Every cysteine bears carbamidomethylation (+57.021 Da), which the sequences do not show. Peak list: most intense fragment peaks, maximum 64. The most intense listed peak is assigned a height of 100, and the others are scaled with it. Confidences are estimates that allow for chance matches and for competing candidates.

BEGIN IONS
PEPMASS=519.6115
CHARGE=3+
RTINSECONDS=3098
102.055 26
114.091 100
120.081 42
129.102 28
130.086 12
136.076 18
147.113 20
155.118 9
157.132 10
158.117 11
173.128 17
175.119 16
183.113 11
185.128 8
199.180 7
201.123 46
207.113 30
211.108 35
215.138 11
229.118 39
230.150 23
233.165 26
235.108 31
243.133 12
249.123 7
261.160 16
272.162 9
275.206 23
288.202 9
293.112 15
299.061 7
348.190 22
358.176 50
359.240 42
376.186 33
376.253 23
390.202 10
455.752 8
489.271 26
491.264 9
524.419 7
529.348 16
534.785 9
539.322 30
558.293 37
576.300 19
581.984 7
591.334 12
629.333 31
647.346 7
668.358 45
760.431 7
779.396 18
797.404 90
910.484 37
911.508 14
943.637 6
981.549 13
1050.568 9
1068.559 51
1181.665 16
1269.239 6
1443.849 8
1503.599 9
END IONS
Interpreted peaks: 102.055 is Imm-E, 114.091 is a1+, 120.081 is Imm-F, 129.102 is y1-H2O+, 130.086 is y1-NH3+, 136.076 is Imm-Y, 147.113 is y1+, 157.132 is internal-AL-CO, 185.128 is internal-AL, 201.123 is a2+, 207.113 is internal-SF-CO, 211.108 is b2-H2O+, 215.138 is internal-LE-CO, 229.118 is b2+, 230.150 is internal-TK, 235.108 is internal-SF, 243.133 is internal-LE, 261.160 is y4-H2O++, 272.162 is internal-LSA, 275.206 is y2+, 293.112 is internal-EY, 348.190 is a3+, 358.176 is b3-H2O+, 376.186 is b3+, 376.253 is y3+, 390.202 is y6-H2O++, 455.752 is y7++, 489.271 is b4+, 491.264 is y8++, 534.785 is y9++, 539.322 is y4+, 558.293 is b5-H2O+, 576.300 is b5+, 591.334 is y10++, 629.333 is b6-H2O+, 647.346 is b6+, 668.358 is y5+, 760.431 is b7+, 779.396 is y6-H2O+, 797.404 is y6+, 910.484 is y7+, 1050.568 is y9-H2O+, 1068.559 is y9+
Best hit: (+42.01)-VSFLSALEEYTKK (prob. 0.99)
PTMs: acetylation on the N-terminus
Elemental formula: C72H113N15O23
Calculated monoisotopic mass: 1555.8134 Da
Precursor error: -0.5 ppm
Source protein: Apolipoprotein A-I (APOA1, P02647)
Position in protein: 251-263
Taxon: Homo sapiens
Neutral mass: 1555.813 Da

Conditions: Species of origin: Homo sapiens. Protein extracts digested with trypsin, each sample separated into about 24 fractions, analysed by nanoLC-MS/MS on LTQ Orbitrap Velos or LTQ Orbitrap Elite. Enzyme used for proteolysis: trypsin. MS/MS fragmentation: HCD.